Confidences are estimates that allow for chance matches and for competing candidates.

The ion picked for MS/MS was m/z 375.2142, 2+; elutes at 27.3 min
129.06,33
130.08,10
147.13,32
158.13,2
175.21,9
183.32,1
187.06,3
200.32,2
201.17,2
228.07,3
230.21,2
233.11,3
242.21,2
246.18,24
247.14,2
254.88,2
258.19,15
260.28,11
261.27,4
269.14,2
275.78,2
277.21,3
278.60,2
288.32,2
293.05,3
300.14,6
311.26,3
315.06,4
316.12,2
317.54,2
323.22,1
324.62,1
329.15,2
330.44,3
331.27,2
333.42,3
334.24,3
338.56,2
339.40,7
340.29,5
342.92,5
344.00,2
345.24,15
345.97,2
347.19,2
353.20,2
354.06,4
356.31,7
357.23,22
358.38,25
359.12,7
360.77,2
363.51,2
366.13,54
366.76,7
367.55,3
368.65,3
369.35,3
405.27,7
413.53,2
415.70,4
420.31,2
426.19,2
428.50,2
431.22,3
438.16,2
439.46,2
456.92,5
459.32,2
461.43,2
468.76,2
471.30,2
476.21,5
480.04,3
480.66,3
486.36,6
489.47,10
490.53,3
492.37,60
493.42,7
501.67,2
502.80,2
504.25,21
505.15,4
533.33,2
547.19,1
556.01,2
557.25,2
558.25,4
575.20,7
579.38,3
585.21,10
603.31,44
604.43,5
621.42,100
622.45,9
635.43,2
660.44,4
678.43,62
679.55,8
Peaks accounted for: 129.06 -> b2, 147.13 -> y1, 246.18 -> y2, 258.19 -> b3, 345.24 -> y3, 366.13 -> parent-H2O^2, 405.27 -> b4, 492.37 -> y4, 493.42 -> y4+i, 504.25 -> b5, 505.15 -> b5+i, 603.31 -> b6, 621.42 -> y5, 622.45 -> y5+i, 678.43 -> y6, 679.55 -> y6+i
Candidates: {"AGEFVVK": 0.99}
Formula: C35H56N8O10
Intensity explained: 60%
Cleavages seen: 6 of 6
Neutral mass: 748.414 Da
Order not fixed by the main ion series: none

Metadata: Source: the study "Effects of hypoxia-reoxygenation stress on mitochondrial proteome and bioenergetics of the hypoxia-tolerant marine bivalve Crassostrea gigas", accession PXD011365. The biological source of the sample is Magallana gigas. Sample conditions: material: gill mitochondria. Cleaved with trypsin. The experiment used CID for fragmentation. MS2 resolution: low (0.5 m/z tolerance).